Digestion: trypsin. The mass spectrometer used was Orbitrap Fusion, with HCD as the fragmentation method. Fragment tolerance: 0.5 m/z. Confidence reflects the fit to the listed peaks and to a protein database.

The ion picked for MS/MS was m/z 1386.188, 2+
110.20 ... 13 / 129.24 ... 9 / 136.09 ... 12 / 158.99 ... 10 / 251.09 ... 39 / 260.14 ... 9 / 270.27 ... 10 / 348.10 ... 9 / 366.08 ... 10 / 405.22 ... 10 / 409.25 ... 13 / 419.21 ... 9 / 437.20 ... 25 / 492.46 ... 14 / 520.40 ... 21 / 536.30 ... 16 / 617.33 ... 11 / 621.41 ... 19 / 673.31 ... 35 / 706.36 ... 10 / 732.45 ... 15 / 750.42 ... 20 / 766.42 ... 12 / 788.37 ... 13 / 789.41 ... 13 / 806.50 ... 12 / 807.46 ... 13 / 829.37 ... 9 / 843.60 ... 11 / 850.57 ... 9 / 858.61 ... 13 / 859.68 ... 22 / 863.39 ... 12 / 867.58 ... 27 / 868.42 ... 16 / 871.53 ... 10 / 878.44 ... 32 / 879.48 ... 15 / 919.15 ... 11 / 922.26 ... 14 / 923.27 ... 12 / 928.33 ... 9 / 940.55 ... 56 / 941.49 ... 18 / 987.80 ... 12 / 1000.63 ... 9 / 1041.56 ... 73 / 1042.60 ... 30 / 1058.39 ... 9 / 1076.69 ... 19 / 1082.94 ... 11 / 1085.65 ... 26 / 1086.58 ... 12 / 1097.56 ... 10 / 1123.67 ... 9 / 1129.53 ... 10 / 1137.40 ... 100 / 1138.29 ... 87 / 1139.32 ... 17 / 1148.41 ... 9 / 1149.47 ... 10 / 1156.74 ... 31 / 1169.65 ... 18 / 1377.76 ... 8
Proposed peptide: IVGIHTEGAYQAIYVDTPGLHMEEK
Probability correct: 99%
PTMs: none | Elemental formula: C124H191N31O39S | Cleavages seen: 14 of 24 | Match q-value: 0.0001 | Neutral mass: 2770.361 Da | Residues whose order the peaks leave open: I1-G3, I4-H5, Y10-Q11, I13-V15, D16-T17, G19-L20, E23-K25
Ion assignments: 1041.56 y9 or b10; 940.55 y8; 673.31 y5; 878.44 b9; 1156.74 y10; 520.40 b5; 750.42 b7; 621.41 b6; 941.49 y8 iso1; 1169.65 b11; 536.30 y4; 879.48 b9 iso1; 732.45 b7-H2O; 492.46 a5; 807.46 b8; 789.41 b8-H2O; 110.20 H immonium; 766.42 y13^2; 136.09 Y immonium; 843.60 y7; 405.22 y3; 270.27 b3; 129.24 y1-H2O; 850.57 a9